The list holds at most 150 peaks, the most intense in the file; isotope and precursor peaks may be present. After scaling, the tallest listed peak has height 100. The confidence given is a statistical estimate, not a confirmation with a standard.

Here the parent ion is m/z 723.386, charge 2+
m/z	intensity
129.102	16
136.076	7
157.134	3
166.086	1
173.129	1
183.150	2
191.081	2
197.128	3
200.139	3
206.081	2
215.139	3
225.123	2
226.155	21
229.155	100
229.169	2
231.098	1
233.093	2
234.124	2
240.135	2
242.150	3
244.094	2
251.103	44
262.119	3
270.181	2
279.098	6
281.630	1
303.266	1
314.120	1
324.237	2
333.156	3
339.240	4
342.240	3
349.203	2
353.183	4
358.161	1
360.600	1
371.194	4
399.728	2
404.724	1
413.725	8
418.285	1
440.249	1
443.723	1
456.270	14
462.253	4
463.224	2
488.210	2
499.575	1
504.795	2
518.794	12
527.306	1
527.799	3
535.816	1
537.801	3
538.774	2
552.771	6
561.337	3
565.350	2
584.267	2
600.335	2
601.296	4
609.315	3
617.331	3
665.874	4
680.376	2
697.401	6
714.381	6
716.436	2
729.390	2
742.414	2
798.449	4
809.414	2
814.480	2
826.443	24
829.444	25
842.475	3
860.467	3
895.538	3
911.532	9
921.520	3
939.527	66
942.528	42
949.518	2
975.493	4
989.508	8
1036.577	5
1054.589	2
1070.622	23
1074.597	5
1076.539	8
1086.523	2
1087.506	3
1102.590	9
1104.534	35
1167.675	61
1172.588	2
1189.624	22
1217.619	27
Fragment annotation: y2 (229.155), y3 (342.240), y6 (742.414), y7 (829.444), y8 (942.528), y9 (1070.622), y9 2+ (535.816), y10 (1167.675), y11 2+ (665.874), b2 (279.098), b5 (617.331), b7 (860.467), b8 (975.493), b9 (1104.534), b9 2+ (552.771), b10 (1217.619), b10 2+ (609.315), y9-NH3 2+ (527.306), b9-H2O (1086.523), b9-NH3 (1087.506), a2 (251.103), a9 (1076.539), a10 (1189.624), precursor-H2O 2+ (714.381), internal PK (226.155), internal PKL (339.240), internal DEL (358.161), internal SRDE (488.210), internal PKLSRD (697.401), imm. Y (136.076)
Possible sequences:
#1 DYPKLSRDELPL | 99%
Modified residues: none
Monoisotopic mass: 1444.7562 Da
Bonds covered: 10 of 11
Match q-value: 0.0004
Taxon: Caenorhabditis elegans

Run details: Sample source (organism): Caenorhabditis elegans. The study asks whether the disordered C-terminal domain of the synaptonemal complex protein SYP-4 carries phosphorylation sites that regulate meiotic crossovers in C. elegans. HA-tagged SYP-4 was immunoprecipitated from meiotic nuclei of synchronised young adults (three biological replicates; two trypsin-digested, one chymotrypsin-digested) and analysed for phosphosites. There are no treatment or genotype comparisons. Conditions of this sample: strain: syp-4::ha(ie29); gfp::cosa-1(meIs8); genotype: HA-tagged SYP-4, GFP-tagged COSA-1; material: meiotic nuclei from germline; time: young adult (48 hours after L1); medium: peptone-enriched nematode growth medium with E. coli OP50; treatment: bait: anti-HA antibody (SYP-4::HA); extract: anti-HA immunoprecipitation, in-gel digestion. The peptides come from proteins digested with chymotrypsin.